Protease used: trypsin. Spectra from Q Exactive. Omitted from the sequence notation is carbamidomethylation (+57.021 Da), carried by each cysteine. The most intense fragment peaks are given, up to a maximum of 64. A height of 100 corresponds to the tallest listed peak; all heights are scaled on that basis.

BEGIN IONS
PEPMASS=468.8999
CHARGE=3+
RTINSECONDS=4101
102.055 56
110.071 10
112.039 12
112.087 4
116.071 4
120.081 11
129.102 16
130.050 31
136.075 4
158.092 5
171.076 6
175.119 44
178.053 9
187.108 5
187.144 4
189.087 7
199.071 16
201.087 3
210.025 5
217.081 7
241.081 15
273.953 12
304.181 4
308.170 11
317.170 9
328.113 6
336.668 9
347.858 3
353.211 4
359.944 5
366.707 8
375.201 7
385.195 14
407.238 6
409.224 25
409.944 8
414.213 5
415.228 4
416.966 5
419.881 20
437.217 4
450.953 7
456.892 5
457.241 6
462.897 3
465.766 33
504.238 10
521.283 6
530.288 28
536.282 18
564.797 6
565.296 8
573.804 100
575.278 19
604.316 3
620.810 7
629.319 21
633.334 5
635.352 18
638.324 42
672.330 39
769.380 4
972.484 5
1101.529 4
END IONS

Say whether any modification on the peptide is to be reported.
Yes. Reportable: acetylation on the N-terminus.

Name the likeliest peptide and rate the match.
(ac)-SESELGRKWDR 99%

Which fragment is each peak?
y1: 175.119
y4: 604.316
y6^2: 409.224
y7^2: 465.766
y8^2: 530.288
y9^2: 573.804
y10^2: 638.324
b1: 130.050
y1-NH3: 158.092
y8-H2O^2: 521.283
y9-H2O^2: 564.797
y9-NH3^2: 565.296
y10-H2O^2: 629.319
b2-H2O: 241.081
b3-H2O: 328.113
a1: 102.055
p-H2O^3: 462.897
int ES-CO: 189.087
int ES-H2O: 199.071
int ES: 217.081
imm R-NH3: 112.087
Probably mixed in: GIHVEVPPAEAER (3+, m/z 468.58): b3 308.170, y3 375.201, b4 407.238, y4 504.238, b5 536.282, y5 575.278, b6 635.352, y6 672.330, y7 769.380